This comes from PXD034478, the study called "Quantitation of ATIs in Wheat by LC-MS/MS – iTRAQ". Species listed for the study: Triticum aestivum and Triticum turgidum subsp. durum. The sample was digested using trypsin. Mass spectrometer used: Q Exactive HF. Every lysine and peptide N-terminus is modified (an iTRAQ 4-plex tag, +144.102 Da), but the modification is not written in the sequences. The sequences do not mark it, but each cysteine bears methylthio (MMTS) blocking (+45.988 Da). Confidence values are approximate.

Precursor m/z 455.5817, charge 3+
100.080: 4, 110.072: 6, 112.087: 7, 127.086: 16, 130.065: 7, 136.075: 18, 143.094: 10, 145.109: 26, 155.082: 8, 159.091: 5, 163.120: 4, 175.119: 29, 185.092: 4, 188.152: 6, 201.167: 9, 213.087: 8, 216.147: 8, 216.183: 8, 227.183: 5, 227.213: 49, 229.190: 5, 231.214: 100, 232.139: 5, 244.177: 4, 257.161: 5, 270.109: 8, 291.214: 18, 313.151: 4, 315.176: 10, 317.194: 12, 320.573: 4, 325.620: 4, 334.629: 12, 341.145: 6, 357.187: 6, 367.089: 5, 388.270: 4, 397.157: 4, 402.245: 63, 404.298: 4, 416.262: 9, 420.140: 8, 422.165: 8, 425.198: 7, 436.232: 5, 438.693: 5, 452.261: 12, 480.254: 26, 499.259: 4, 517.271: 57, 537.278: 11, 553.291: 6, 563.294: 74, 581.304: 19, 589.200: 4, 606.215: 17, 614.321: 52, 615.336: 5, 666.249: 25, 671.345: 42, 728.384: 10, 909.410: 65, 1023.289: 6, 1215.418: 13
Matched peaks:
  175.119 y1 +R
  402.245 y4 +GAV
  517.271 y5 +D
  614.321 y6 +P
  671.345 y7 +G
  216.147 b1 +A
  317.194 b2 +T
  480.254 b3 +Y
  581.304 b4 +T
  257.161 y2-17
  499.259 y5-18
  563.294 b4-18
  188.152 a1
  452.261 a3
  127.086 int(GP-28)
  155.082 int(GP)
  185.092 int(PD-28)
  213.087 int(PD)
  270.109 int(GPD)
  341.145 int(PDGA)
  112.087 Imm-R-17
  136.075 Imm-Y
  145.109 whole tag
Candidate sequences:
* ATYTLGPDGAVR, 99%
Elemental formula: C57[13C]3H97N16[15N]O19; Theoretical neutral mass: 1363.7218 Da; Mass error: +1.1 ppm; Matched intensity: 51%; Bonds covered: 9 of 11; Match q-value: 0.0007; Source protein: Lipocalin/cytosolic fatty-acid binding domain-containing protein (TRITD_6Av1G195920, A0A9R0Y7Z2); Observed mass: 1363.723 Da; Order taken from the database: G9-V11